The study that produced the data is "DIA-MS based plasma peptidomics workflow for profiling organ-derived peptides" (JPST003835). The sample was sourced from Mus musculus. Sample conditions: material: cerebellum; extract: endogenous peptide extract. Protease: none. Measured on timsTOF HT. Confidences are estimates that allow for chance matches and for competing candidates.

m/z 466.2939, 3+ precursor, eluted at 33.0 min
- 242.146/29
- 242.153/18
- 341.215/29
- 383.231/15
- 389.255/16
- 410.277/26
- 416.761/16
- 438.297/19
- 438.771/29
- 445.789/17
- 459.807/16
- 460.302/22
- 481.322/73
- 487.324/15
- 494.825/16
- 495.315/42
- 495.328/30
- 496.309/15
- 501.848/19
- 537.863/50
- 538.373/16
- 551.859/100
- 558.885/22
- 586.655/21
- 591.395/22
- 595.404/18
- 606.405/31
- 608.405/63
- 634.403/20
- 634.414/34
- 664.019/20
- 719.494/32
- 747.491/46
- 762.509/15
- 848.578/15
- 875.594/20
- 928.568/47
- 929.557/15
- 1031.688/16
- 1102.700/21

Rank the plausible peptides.
AIGVKPPRGILLY
Reliability: 99%

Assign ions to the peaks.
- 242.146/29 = none
- 242.153/18 = b3+
- 341.215/29 = b4+
- 383.231/15 = none
- 389.255/16 = none
- 410.277/26 = none
- 416.761/16 = none
- 438.297/19 = none
- 438.771/29 = b9++
- 445.789/17 = none
- 459.807/16 = none
- 460.302/22 = none
- 481.322/73 = none
- 487.324/15 = none
- 494.825/16 = none
- 495.315/42 = b10++
- 495.328/30 = none
- 496.309/15 = none
- 501.848/19 = none
- 537.863/50 = none
- 538.373/16 = none
- 551.859/100 = b11++
- 558.885/22 = none
- 586.655/21 = none
- 591.395/22 = none
- 595.404/18 = none
- 606.405/31 = none
- 608.405/63 = b12++
- 634.403/20 = int PPRGIL
- 634.414/34 = none
- 664.019/20 = none
- 719.494/32 = none
- 747.491/46 = none
- 762.509/15 = none
- 848.578/15 = none
- 875.594/20 = none
- 928.568/47 = y8+
- 929.557/15 = none
- 1031.688/16 = none
- 1102.700/21 = b11+